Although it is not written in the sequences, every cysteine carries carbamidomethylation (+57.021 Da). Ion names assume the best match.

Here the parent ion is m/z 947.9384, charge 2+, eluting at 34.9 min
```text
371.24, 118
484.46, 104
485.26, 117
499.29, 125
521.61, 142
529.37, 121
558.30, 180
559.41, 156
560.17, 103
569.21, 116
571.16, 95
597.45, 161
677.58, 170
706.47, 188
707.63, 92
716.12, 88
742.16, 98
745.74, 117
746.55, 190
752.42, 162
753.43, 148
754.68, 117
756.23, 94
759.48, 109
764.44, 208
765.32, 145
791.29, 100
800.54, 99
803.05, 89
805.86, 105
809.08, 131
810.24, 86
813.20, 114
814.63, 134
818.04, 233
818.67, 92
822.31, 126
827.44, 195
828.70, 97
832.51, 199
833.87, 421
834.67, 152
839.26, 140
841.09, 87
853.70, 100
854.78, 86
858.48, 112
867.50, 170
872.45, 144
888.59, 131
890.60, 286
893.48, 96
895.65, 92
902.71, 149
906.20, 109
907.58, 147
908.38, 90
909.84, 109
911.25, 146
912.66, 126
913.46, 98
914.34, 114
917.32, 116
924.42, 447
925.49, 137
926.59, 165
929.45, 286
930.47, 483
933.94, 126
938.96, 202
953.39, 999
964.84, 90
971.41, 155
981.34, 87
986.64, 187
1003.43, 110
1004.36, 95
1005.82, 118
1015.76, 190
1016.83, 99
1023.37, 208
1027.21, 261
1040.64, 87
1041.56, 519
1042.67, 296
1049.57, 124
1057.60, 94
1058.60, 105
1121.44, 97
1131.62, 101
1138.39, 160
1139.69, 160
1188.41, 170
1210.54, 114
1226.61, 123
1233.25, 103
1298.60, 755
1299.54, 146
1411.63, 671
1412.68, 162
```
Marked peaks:
764.44 → y6
924.42 → y7
1298.60 → y10
1411.63 → y11
706.47 → y11(2+)
833.87 → y14(2+)
484.46 → b5
597.45 → b6
872.45 → b8
1131.62 → b10
371.24 → y3-17
499.29 → y4-18
938.96 → precursor-18(2+)
925.49 → y7 M+1
1299.54 → y10 M+1
1412.68 → y11 M+1
Candidate: IDVGVICDVCSCELQK, probability 99%
PTMs: only the fixed ones | Formula: C77H131N21O28S3 | Calculated mass: 1893.8635 Da | Backbone bonds with an ion: 6 of 15 | Organism: Equus caballus | Precursor neutral mass: 1893.862 Da | Stretches of unproven order: I1-D2, V3-V5, C7-D8, S11-K16

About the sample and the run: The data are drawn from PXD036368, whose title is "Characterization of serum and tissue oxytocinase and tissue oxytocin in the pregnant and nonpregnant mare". The sample originates from Equus caballus. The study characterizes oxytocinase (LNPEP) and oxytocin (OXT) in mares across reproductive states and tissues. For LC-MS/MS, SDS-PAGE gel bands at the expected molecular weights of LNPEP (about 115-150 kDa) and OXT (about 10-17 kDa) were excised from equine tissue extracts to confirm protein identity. enzyme=trypsin. The instrument used was Orbitrap Fusion. Fragment m/z values are accurate only to about 0.5.